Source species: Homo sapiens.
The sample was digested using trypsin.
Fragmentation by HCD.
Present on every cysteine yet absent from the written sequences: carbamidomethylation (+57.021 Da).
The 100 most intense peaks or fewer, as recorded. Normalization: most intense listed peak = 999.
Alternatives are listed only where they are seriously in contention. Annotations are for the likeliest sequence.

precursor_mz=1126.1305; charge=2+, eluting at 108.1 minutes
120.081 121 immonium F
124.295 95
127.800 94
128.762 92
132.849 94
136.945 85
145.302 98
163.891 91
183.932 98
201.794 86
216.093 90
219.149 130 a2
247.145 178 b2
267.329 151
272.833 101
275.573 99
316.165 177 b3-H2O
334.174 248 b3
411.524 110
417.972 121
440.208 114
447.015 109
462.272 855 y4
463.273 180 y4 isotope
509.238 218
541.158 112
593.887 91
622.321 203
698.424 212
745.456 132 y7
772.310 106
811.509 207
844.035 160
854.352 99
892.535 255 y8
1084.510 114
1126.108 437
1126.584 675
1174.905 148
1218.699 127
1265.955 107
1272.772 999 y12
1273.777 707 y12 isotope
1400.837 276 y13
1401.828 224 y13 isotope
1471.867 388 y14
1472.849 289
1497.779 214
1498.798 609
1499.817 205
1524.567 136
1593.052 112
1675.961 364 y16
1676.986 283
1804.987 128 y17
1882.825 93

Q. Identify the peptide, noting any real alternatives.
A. FVSLEGFAQPVAIFLGIPFAK
How sure: firm

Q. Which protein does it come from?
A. Liver carboxylesterase 1 (CES1, P23141), residues 37 to 57.

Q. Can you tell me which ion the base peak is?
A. You are looking at y12 at m/z 1272.772, which corresponds to the last 12 residues (PVAIFLGIPFAK), charge 1+.

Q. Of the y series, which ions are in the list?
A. y4, y7, y8, y12, y13, y14, y16 and y17.